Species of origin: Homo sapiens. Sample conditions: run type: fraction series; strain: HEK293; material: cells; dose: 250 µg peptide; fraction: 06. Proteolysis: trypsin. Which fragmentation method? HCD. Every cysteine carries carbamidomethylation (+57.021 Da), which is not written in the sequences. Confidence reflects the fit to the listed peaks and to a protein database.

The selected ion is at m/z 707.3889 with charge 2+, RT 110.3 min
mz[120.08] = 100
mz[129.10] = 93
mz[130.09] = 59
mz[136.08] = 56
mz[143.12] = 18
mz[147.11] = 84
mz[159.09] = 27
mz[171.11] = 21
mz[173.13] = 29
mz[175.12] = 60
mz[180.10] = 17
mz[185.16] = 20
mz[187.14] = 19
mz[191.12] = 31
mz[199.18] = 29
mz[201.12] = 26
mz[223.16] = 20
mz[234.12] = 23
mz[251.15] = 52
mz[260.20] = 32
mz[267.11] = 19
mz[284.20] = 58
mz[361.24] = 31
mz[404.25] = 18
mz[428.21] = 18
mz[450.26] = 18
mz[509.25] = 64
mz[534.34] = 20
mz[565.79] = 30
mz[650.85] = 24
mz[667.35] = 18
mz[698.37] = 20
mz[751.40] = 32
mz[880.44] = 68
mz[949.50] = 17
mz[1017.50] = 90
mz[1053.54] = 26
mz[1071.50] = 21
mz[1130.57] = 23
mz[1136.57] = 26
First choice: IGILHENFQ[+0.9840]TLK (75%); or IGILHEN[+0.9840]FQTLK (25%)
The doubt is over which residue is modified.
Protein match: Cytoplasmic dynein 1 light intermediate chain 1 (DYNC1LI1, Q9Y6G9)
Residues: 333-344
Taxon: Homo sapiens
Precursor neutral mass: 1412.763 Da
Interpreted peaks, assuming the first:
y1 +K 147.11
y2 +L 260.20
y3 +T 361.24
y6 +NFQ[+0.9840] 751.40
y7 +E 880.44
y8 +H 1017.50
y8++ 509.25
y9 +L 1130.57
y9++ 565.79
y11++ +GI 650.85
b2 +IG 171.11
b3 +I 284.20
b5 +LH 534.34
b9 1053.54
y1-H2O 129.10
y1-NH3 130.09
b10-H2O 1136.57
a2 143.12
internal LH-CO 223.16
internal LH 251.15
internal HE 267.11
imm. F 120.08